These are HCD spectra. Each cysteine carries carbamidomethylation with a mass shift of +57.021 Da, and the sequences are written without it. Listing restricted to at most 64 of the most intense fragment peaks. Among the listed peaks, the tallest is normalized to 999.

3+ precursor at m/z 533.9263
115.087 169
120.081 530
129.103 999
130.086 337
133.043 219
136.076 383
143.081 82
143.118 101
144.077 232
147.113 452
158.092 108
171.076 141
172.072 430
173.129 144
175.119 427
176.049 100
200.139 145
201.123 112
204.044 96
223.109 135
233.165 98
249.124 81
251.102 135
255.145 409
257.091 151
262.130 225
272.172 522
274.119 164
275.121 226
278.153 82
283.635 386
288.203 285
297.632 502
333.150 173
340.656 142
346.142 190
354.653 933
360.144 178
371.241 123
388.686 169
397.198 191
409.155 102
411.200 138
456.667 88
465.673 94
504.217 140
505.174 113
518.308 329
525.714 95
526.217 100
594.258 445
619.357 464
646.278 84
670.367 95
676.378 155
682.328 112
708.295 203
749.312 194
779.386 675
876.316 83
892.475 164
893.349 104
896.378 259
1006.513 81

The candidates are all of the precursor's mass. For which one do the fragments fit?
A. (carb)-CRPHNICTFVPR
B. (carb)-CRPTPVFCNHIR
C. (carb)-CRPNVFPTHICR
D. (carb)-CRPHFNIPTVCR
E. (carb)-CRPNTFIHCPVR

Option A, (carb)-CRPHNICTFVPR. Matches among the b and y ions: 15 for A, 4 for B, 3 for C, 6 for D and 4 for E.

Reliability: high
Fragment matches: 175.119 -> y1; 272.172 -> y2; 371.241 -> y3; 518.308 -> y4; 619.357 -> y5; 779.386 -> y6; 892.475 -> y7; 1006.513 -> y8; 204.044 -> b1; 360.144 -> b2; 594.258 -> b4; 297.632 -> b4 2+; 708.295 -> b5; 354.653 -> b5 2+; 411.200 -> b6 2+; 158.092 -> y1-NH3; 255.145 -> y2-NH3; 346.142 -> b5-NH3 2+; 176.049 -> a1; 249.124 -> int. TF; 409.155 -> int. CTF; 120.081 -> F immonium; 133.043 -> C(cam) immonium